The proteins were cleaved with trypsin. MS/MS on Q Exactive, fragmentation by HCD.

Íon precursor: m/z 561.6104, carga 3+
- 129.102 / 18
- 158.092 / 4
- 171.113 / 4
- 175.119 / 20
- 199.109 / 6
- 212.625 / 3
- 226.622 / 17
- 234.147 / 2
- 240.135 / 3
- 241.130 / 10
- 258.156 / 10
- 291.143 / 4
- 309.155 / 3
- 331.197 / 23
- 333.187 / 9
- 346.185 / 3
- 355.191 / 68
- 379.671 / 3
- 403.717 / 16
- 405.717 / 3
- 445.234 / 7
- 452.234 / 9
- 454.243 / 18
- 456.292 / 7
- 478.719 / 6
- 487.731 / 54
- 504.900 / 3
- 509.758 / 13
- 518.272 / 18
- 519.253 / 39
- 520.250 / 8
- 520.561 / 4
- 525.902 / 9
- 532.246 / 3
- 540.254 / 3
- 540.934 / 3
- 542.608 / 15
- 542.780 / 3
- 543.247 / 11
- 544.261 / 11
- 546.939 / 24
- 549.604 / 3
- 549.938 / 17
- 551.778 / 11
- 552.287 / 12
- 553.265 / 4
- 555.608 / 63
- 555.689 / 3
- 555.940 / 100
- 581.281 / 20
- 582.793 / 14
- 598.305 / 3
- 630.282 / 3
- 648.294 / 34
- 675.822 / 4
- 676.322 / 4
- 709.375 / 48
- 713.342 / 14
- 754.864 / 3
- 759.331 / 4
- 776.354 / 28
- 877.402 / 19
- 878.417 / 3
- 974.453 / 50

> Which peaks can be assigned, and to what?
y1 +R (175.119), y3 +TG (333.187), y5 +GE (519.253), y6 +E (648.294), y7 +Q (776.354), y8 +T (877.402), y9 +P (974.453), y9++ (487.731), y10++ +K (551.778), y12++ +H[Carbamidomethyl]E (713.342), b2 +TR (258.156), b3 +H[Carbamidomethyl] (452.234), b3++ (226.622), b4 +E (581.281), b4++ (291.143), b5 +K (709.375), b5++ (355.191), b6++ +P (403.717), b7++ +T (454.243), b8++ +Q (518.272), b9++ +E (582.793), b11++ +GE (675.822), b13++ +TG (754.864), y1-NH3 (158.092), y6-H2O (630.282), y7-NH3 (759.331), y7-H2O++ (379.671), b2-NH3 (241.130), b5-H2O++ (346.185), b7-H2O++ (445.234), b8-NH3++ (509.758), parent-H2O+++ (555.608), parent-NH3+++ (555.940), internal PT-CO (171.113), internal PT (199.109), b11++ 13C (676.322)

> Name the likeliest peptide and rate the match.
{"TRH[Carbamidomethyl]EKPTQEGETGR": "90%"}

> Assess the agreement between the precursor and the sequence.
The computed m/z is 561.6117; the error is therefore -2.3 ppm.

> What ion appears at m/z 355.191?
m/z 355.191 is identified as b5++, representing the first 5 residues (TRHEK), charge 2+.

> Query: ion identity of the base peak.
m/z 555.940 = parent-NH3+++; the whole peptide after loss of ammonia.